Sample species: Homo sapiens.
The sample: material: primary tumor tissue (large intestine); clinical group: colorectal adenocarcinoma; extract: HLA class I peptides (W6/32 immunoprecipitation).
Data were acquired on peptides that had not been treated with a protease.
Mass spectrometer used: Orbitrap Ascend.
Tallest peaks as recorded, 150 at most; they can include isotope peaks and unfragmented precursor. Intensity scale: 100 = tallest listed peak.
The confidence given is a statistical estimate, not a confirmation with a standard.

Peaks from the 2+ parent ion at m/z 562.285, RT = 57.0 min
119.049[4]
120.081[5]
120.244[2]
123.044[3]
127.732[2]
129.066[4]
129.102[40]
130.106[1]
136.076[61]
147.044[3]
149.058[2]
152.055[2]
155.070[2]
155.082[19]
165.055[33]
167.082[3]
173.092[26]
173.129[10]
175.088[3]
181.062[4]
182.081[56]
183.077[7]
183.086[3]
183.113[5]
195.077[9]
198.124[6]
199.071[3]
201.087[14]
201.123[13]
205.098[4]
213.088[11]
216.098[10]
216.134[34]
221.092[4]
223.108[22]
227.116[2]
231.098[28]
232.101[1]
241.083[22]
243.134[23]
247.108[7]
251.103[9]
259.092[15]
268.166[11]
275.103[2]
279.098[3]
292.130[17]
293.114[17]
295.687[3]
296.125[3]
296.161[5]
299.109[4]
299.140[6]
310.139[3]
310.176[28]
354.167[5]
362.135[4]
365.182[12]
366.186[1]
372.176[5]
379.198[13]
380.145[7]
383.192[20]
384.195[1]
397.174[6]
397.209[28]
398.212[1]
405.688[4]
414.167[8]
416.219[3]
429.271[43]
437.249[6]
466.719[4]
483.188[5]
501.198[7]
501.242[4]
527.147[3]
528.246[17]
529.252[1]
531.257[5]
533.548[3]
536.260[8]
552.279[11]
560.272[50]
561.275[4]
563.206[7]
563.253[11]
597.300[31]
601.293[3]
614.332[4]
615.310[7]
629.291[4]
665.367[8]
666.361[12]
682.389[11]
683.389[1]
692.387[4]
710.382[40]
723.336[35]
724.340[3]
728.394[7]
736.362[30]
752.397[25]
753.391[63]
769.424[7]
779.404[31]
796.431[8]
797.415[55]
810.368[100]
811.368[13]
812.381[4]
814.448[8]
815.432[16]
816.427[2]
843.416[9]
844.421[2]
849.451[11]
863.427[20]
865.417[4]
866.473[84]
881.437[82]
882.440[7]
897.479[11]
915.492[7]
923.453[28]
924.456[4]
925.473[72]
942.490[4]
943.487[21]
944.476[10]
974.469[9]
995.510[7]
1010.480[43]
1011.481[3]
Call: IEESIDRVY
Reliability: 99%
Not ruled out: none
Chemical formula: C49H78N12O18
Share of listed intensity explained: 23%
Bond coverage: 8 of 8
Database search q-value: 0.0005
Protein: DNA replication licensing factor MCM6 (MCM6, Q14566)
Species: Homo sapiens
Precursor neutral mass: 1122.555 Da
Residues whose order the peaks leave open: none
What each peak is: 182.081 y1, 437.249 y3, 552.279 y4, 665.367 y5, 752.397 y6, 881.437 y7, 1010.480 y8, 243.134 b2, 372.176 b3, 843.416 b7, 942.490 b8, 863.427 y7-H2O, 354.167 b3-H2O, 925.473 b8-NH3, 136.076 Y immonium, 183.086 y1 isotope, 844.421 b7 isotope, 882.440 y7 isotope, 1011.481 y8 isotope
Probably co-isolated: EELSRLSQY, charge 2, m/z 562.78; its peaks: 259.092 b2, 310.139 y2, 397.174 y3, 615.310 b5, 666.361 y5, 728.394 b6, 753.391 y6, 815.432 b7, 866.473 y7, 943.487 b8, 995.510 y8